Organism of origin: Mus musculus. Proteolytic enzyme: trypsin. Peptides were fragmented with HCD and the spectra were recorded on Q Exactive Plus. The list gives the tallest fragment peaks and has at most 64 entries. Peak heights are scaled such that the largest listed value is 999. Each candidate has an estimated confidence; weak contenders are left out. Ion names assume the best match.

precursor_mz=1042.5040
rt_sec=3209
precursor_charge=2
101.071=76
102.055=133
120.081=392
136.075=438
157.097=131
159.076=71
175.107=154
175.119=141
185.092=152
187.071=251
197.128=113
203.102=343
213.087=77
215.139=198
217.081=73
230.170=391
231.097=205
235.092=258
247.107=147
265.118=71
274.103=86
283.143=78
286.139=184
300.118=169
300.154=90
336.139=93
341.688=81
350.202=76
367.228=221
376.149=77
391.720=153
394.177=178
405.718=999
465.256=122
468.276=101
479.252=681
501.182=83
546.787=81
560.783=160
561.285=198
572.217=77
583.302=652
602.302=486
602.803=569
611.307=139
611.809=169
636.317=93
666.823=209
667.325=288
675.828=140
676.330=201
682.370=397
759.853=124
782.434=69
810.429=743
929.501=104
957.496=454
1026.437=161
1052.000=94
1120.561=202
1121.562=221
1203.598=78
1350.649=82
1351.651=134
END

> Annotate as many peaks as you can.
101.071 = Imm-Q; 102.055 = Imm-E; 120.081 = Imm-F; 136.075 = Imm-Y; 157.097 = internal VG; 159.076 = internal GE-CO; 175.107 = internal TT-CO; 185.092 = internal TT-H2O; 187.071 = internal GE; 197.128 = internal IT-H2O; 203.102 = internal TT; 213.087 = internal TE-H2O; 215.139 = internal IT; 217.081 = y2-H2O; 230.170 = cleaved tag; 231.097 = internal TE; 235.092 = y2; 247.107 = internal YT-H2O; 265.118 = internal YT; 286.139 = internal EVG; 300.154 = internal GEI; 336.139 = y3; 367.228 = b1; 468.276 = b2; 583.302 = b3; 602.302 = b8-H2O^2+; 602.803 = b8-H2O^2+ isotope; 611.307 = b8^2+; 611.809 = b8^2+ isotope; 666.823 = b9-H2O^2+; 667.325 = b9-H2O^2+ isotope; 675.828 = b9^2+; 676.330 = b9^2+ isotope; 682.370 = b4; 782.434 = a5; 810.429 = b5; 929.501 = a6; 957.496 = b6; 1120.561 = b7; 1121.562 = b7 isotope; 1203.598 = b8-H2O; 1350.649 = b9; 1351.651 = b9 isotope

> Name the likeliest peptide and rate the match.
{"(tmt)-HTDVQFYTEVGEITTD": "99%"}